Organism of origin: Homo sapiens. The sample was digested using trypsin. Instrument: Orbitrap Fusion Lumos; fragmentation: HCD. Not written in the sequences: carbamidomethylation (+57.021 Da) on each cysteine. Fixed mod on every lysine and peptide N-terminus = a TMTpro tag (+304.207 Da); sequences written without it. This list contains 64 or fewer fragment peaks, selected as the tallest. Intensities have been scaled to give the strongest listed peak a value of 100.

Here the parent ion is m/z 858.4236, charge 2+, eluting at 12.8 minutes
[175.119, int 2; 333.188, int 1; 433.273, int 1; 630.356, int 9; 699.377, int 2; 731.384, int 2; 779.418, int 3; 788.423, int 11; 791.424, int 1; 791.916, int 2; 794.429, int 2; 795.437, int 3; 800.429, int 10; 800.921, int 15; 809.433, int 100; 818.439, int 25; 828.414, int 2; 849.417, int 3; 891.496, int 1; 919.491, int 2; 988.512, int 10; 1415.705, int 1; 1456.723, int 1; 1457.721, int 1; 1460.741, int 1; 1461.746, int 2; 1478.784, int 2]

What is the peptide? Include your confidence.
QGSGRES(+79.97)PSLASR
Probability correct: 0.99

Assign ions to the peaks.
y1 (175.119) | y3 (333.188) | b1 (433.273) | y6 (630.356) | y7-H3PO4 (699.377) | precursor-H3PO4^2 (809.433) | y8-H3PO4 (828.414) | precursor-H2O^2 (849.417) | a6 (891.496) | b6 (919.491) | b7-H3PO4 (988.512)

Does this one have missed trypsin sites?
The missed-cleavage count is 1, with no cut after R5.

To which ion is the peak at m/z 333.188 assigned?
The annotation at m/z 333.188 is y3, which stands for the last 3 residues (ASR), charge 1+.

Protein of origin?
Ataxin-2-like protein (ATXN2L, Q8WWM7), residues 333 to 345.